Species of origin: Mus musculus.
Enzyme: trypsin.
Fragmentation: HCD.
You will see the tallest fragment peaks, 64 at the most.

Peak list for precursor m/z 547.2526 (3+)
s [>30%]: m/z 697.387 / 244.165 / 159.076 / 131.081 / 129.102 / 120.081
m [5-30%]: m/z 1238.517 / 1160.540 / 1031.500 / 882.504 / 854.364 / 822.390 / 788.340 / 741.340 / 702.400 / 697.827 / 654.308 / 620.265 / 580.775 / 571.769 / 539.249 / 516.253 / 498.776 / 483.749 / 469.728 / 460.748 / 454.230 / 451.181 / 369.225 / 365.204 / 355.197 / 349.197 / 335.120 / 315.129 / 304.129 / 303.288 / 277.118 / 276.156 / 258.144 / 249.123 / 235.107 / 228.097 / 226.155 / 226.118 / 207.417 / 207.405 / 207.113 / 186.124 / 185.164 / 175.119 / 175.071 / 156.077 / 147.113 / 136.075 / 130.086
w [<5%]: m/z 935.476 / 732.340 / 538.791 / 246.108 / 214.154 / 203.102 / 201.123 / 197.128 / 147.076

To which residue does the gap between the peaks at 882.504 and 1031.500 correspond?
Gap of 148.996 observed, consistent with residue mass 148.997 for cysteine (C) with methylthio (MMTS) blocking.

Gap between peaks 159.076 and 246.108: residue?
Gap 87.032: serine (S), residue mass 87.032.

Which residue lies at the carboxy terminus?
K, that is, lysine.

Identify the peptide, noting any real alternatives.
SASSFEC(+45.99)GKPQVEPK
Assignment confidence: secure, 99%

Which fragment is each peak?
immonium F at 120.08; y(1)-18 at 129.10; y(1)-17 at 130.09; a(2) at 131.08; int(SS-28) at 147.08; y(1) at 147.11; b(2) at 159.08; int(SS) at 175.07; int(GK) at 186.12; int(SF-28) at 207.11; int(PQ) at 226.12; y(2)-18 at 226.16; b(3)-18 at 228.10; int(SF) at 235.11; y(2) at 244.17; b(3) at 246.11; int(FE-28) at 249.12; int(FE) at 277.12; b(4)-18 at 315.13; int(C(+45.99)GK) at 335.12; y(6)(2+) at 349.20; y(3)-18 at 355.20; int(SSFE) at 451.18; int(PQVE) at 454.23; y(9)(2+) at 516.25; y(10)-18(2+) at 571.77; y(10)(2+) at 580.78; y(11)(2+) at 654.31; y(6) at 697.39; y(12)(2+) at 697.83; y(13)-18(2+) at 732.34; y(13)(2+) at 741.34; y(8) at 882.50; y(9) at 1031.50; y(10) at 1160.54

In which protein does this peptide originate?
Plasminogen (Plg, P20918), residues 562 to 576.

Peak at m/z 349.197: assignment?
The peak at m/z 349.197 is the ion y(6)(2+), which here means the last 6 residues (PQVEPK), charge 2+.

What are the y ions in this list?
y1, y2, y6, y8, y9, y10, y11, y12 and y13.

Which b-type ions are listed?
b2 and b3.